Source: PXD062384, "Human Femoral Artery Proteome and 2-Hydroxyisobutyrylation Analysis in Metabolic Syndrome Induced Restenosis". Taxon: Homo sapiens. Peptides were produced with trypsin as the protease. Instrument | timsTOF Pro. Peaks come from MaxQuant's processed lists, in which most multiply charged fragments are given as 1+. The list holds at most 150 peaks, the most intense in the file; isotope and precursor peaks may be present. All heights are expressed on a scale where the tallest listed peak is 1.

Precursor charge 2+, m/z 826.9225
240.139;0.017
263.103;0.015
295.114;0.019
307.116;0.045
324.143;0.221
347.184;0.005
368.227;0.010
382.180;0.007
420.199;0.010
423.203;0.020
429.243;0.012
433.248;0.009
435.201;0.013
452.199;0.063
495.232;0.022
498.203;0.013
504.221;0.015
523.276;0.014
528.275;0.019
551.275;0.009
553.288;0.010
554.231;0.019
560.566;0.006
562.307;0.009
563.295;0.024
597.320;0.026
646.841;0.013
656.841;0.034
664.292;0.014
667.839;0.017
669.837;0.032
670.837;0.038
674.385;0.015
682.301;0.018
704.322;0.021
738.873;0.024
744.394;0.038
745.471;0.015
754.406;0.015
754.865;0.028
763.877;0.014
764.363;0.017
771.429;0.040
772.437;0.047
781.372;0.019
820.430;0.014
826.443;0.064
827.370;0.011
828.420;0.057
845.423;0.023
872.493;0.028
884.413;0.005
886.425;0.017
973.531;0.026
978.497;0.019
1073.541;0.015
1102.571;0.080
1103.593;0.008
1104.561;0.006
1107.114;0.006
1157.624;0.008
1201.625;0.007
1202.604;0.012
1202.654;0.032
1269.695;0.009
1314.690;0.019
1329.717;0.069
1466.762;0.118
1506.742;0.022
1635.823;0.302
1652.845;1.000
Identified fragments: 674.385 -> y5, 771.429 -> y6 +P, 872.493 -> y7 +T, 973.531 -> y8 +T, 1102.571 -> y9 +E, 1201.625 -> y10 +V, 1329.717 -> y11 +Q, 1466.762 -> y12 +H, 324.143 -> b2 +WH, 452.199 -> b3 +Q, 551.275 -> b4 +V, 781.372 -> b6 +ET, 1506.742 -> b12, 754.406 -> y6-NH3, 656.841 -> y11-NH3(2+), 382.180 -> b6-H2O(2+), 523.276 -> a4, 1652.845 -> precursor, 528.275 -> internal LREE
First choice: WHQVETTPLREEK
Est. probability: 99%
Modified residues: none
Monoisotopic mass: 1651.8318 Da
Error: -0.8 ppm
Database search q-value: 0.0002
Taxon: Homo sapiens
Measured neutral mass: 1651.830 Da
Stretches of unproven order: L9-E12